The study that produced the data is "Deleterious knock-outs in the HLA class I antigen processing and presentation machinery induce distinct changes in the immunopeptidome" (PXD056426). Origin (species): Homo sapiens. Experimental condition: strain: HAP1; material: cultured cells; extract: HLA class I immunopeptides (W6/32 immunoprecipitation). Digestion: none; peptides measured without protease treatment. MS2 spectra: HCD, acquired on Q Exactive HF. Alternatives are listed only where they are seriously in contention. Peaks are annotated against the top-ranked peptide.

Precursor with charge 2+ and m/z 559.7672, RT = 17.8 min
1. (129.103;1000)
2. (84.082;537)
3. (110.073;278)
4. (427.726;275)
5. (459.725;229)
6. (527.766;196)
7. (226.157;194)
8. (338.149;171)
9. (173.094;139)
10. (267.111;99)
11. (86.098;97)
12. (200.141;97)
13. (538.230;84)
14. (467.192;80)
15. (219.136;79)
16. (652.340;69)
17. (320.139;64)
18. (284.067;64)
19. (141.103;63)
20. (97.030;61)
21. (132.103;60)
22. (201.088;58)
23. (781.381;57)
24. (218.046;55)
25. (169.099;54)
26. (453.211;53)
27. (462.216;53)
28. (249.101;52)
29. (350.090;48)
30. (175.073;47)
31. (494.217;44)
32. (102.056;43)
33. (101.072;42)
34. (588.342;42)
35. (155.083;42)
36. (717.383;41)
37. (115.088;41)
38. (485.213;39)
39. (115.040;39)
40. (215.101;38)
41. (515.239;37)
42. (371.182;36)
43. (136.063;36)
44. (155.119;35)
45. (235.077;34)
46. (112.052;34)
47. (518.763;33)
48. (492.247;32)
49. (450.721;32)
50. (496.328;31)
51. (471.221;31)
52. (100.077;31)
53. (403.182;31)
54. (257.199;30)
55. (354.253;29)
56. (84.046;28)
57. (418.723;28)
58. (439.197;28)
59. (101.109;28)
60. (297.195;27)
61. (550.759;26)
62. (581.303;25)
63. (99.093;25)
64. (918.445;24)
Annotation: 132.10 -> y1 +L, 219.14 -> y2 +S, 581.30 -> y5 +KM(ox)S, 652.34 -> y6 +A, 781.38 -> y7 +E, 918.45 -> y8 +H, 459.73 -> y8²⁺, 201.09 -> b2 +AE, 338.15 -> b3 +H, 467.19 -> b4 +E, 538.23 -> b5 +A, 494.22 -> b9²⁺, 588.34 -> y6-CH4SO, 717.38 -> y7-CH4SO, 427.73 -> y8-CH4SO²⁺, 450.72 -> y8-H2O²⁺, 515.24 -> y9-H2O²⁺, 320.14 -> b3-H2O, 485.21 -> b9-H2O²⁺, 173.09 -> a2, 439.20 -> a4, 527.77 -> prec-CH4SO²⁺, 550.76 -> prec-H2O²⁺, 84.05 -> imm(E-H2O), 84.08 -> imm(K-NH3), 86.10 -> imm(L/I), 101.11 -> imm(K), 102.06 -> imm(E), 110.07 -> imm(H)
What it could be:
* AEHEAKM(ox)SSL | 99%
Modified residues: oxidation on M7
Source protein: Uveal autoantigen with coiled-coil domains and ankyrin repeats (UACA, Q9BZF9)
Position in protein: 926-935
Taxon: Homo sapiens
Measured neutral mass: 1117.520 Da
Order taken from the database: A1-E2, K6-S8